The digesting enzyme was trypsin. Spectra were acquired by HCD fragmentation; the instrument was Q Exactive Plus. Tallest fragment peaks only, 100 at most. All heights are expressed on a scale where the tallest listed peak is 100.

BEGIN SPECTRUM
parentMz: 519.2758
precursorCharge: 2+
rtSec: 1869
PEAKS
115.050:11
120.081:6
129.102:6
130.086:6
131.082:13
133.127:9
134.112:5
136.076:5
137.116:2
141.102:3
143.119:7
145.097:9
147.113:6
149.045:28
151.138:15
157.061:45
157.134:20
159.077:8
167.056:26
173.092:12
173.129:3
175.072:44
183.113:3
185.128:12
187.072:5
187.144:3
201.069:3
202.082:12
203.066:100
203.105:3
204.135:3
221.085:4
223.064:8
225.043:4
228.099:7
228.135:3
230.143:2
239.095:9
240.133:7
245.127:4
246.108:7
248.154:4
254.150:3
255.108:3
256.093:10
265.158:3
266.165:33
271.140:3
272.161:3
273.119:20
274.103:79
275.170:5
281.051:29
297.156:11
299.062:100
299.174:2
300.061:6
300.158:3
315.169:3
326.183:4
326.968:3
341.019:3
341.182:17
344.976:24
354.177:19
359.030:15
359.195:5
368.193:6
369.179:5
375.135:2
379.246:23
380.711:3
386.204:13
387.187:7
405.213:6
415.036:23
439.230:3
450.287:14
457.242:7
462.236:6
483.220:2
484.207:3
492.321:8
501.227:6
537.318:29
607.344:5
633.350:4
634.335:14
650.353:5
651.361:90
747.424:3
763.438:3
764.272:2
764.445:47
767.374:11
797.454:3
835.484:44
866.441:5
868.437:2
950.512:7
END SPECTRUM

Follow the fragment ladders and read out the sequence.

Neutral precursor mass: 1036.537 Da, from m/z 519.2758 at charge 2+.

y series from the C-terminal end, starting value H2O + H+ (19.018):
y1 151.138: +132.120 = K(+4.03)
y2 266.165: +115.027 = D
y3 379.246: +113.081 = L/I
y4 450.287: +71.041 = A
y5 537.318: +87.031 = S
y6 651.361: +114.043 = N
y7 764.445: +113.084 = L/I
y8 835.484: +71.039 = A
y9 950.512: +115.028 = D
Last y -> MH+ (whole peptide): 87.03 = S

b series read N-terminus first; origin at a proton (1.007):
b2 203.066: +202.059 = a gap (could be A + M, or C + V, or D + S, in either order)
b3 274.103: +71.037 = A
b4 387.187: +113.084 = L/I
b5 501.227: +114.040 = N

Match: SDALNSAIDK(+4), calculated mass 1036.534 Da. Caveat: nothing in these steps tells L from I.

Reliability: secure, 99%
Peak annotations: y1 = 151.14; y2 = 266.17; y3 = 379.25; y4 = 450.29; y5 = 537.32; y6 = 651.36; y6 2+ = 326.18; y7 = 764.45; y8 = 835.48; y9 = 950.51; b2 = 203.07; b3 = 274.10; b4 = 387.19; b5 = 501.23; y1-H2O = 133.13; y1-NH3 = 134.11; y2-H2O = 248.15; y6-H2O = 633.35; y6-NH3 = 634.34; y7-NH3 = 747.42; b3-H2O = 256.09; b4-H2O = 369.18; b5-H2O = 483.22; b5-NH3 = 484.21; a2 = 175.07; a3 = 246.11; a4 = 359.20; int(SA-CO) = 131.08; int(AL-CO) = 157.13; int(SA) = 159.08; int(AL) = 185.13; int(DA) = 187.07; int(NS) = 202.08; int(LN) = 228.14; int(SAI-H2O) = 254.15; int(NSA-H2O) = 255.11; int(SAI) = 272.16; int(NSA) = 273.12; int(LNS-H2O) = 297.16; int(ALN) = 299.17; int(DAL) = 300.16; int(LNS) = 315.17; int(ALNS) = 386.20